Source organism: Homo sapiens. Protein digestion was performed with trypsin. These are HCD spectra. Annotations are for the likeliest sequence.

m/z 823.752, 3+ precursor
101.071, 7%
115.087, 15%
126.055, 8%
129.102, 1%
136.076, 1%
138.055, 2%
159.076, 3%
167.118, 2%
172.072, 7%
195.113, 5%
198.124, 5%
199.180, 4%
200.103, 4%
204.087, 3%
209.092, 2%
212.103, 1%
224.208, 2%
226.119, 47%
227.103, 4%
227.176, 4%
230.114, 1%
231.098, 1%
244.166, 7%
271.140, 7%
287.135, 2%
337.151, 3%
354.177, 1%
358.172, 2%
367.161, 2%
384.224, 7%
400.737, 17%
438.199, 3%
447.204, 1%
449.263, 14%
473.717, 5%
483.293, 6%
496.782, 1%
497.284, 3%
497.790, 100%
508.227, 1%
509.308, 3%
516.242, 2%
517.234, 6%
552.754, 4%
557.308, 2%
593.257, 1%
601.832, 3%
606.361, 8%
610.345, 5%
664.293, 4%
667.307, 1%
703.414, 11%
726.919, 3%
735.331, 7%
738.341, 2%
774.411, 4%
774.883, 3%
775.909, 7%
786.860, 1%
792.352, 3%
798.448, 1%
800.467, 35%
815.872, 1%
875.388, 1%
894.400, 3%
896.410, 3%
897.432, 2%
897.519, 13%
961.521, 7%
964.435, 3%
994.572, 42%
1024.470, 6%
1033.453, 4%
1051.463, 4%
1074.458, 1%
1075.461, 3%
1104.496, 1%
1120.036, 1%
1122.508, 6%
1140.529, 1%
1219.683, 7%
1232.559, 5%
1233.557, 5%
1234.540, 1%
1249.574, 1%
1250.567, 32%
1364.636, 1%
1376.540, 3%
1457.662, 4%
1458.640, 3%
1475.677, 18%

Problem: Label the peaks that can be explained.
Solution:
m/z 244.166: y2 +PK
m/z 509.308: y5 +PPA
m/z 606.361: y6 +P
m/z 703.414: y7 +P
m/z 800.467: y8 +P
m/z 400.737: y8(2+)
m/z 897.519: y9 +P
m/z 449.263: y9(2+)
m/z 994.572: y10 +P
m/z 497.790: y10(2+)
m/z 1219.683: y12 +PQ
m/z 610.345: y12(2+)
m/z 227.103: b2 +PE
m/z 593.257: b6
m/z 664.293: b7 +A
m/z 735.331: b8 +A
m/z 792.352: b9 +G
m/z 964.435: b11 +TA
m/z 1051.463: b12 +S
m/z 1122.508: b13 +A
m/z 1250.567: b14 +Q
m/z 1475.677: b16 +PQ
m/z 129.102: y1-H2O
m/z 601.832: y12-NH3(2+)
m/z 209.092: b2-H2O
m/z 875.388: b10-H2O
m/z 1033.453: b12-H2O
m/z 1104.496: b13-H2O
m/z 1232.559: b14-H2O
m/z 1457.662: b16-H2O
m/z 1458.640: b16-NH3
m/z 159.076: internal-GT
m/z 167.118: internal-PP-CO
m/z 195.113: internal-PP
m/z 198.124: internal-QP-CO
m/z 200.103: internal-AQ
m/z 212.103: internal-AGT-H2O
m/z 226.119: internal-QP
m/z 230.114: internal-AGT
m/z 287.135: internal-SAQ
m/z 354.177: internal-QPQ
m/z 358.172: internal-ASAQ
m/z 367.161: internal-PGPD
m/z 438.199: internal-PGPDA
m/z 557.308: internal-PPPPPA
m/z 101.071: Imm-Q
m/z 1233.557: b14-H2O iso1

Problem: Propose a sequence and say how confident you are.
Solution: PEPGPDAAGTASAQPQPPPPPPPAPK
Chance of being right: 0.99

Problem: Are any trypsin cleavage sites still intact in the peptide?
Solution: No missed sites.

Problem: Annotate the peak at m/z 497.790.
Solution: That peak, m/z 497.790, is y10(2+): the last 10 residues (PPPPPPPAPK), charge 2+.

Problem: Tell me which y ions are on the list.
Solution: y2, y5, y6, y7, y8, y9, y10 and y12.